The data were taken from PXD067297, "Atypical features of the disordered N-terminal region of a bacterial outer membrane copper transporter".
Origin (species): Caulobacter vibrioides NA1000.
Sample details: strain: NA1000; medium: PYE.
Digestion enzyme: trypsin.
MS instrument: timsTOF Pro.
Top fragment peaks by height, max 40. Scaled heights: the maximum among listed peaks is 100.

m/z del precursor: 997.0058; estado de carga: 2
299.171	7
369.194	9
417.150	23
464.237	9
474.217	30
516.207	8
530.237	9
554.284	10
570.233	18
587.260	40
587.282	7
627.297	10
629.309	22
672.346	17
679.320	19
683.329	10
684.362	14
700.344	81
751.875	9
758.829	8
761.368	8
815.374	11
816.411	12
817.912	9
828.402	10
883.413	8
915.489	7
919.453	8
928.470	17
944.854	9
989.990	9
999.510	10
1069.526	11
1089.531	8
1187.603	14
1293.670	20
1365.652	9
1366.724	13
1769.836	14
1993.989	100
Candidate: NC(+57.02)AALGIPAGTNIIYTSSVA, fairly high
Chemical formula: C86H141N23O29S
Share of listed intensity explained: 36%
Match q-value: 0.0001
Taxon: Caulobacter vibrioides
Precursor neutral mass: 1991.997 Da
Specificity: one end was not made by the enzyme
Peak annotations: 464.237 [y5], 627.297 [y6 +Y], 1293.670 [y13], 417.150 [b4], 530.237 [b5 +L], 587.260 [b6 +G], 700.344 [b7 +I], 1366.724 [b14], 570.233 [b6-17], 672.346 [a7]